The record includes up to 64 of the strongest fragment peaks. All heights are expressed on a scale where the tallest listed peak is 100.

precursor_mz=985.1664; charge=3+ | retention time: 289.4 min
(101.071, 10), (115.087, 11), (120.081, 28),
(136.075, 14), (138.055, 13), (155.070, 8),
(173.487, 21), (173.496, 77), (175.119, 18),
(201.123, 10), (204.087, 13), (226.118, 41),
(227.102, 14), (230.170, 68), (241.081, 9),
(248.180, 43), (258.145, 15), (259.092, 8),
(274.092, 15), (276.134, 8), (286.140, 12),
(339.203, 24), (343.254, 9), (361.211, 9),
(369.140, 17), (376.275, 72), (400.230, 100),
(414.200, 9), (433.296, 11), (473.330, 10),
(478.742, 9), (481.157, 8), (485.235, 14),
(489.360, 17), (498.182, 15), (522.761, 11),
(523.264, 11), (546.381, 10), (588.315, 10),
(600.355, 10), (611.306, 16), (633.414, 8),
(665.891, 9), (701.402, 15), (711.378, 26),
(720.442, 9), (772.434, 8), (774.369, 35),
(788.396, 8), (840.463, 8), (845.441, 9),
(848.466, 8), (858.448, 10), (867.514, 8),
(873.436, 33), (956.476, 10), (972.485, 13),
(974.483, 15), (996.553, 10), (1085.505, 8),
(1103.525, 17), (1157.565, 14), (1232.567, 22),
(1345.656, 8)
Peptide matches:
- [+229.1629]-MYSYVTEELPQLINANFPVDPQR (confidence 0.99)
Mods: a TMT 6/10/11-plex tag on the N-terminus
Theoretical neutral mass: 2952.4894 Da
Precursor error: -4.1 ppm
Matched intensity: 43%
Bonds covered: 14 of 22
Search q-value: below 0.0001
Annotated peaks: Q immonium (101.071), F immonium (120.081), Y immonium (136.075), y1 (175.119), whole tag (230.170), LPQ internal (339.203), b1 (361.211), y3 (400.230), b3 (611.306), y6 (711.378), b4 (774.369), a5 (845.441), y7 (858.448), b5 (873.436), b6-H2O (956.476), y8 (972.485), b6 (974.483), b7 (1103.525), y10 (1157.565), b8 (1232.567), b9 (1345.656)

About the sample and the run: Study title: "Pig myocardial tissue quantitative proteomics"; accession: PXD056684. Sample organism: Sus scrofa domesticus. Recorded for this sample: strain: Large White; material: myocardial tissue. The proteins had been digested by trypsin. Fragmentation: HCD; instrument: Orbitrap Fusion.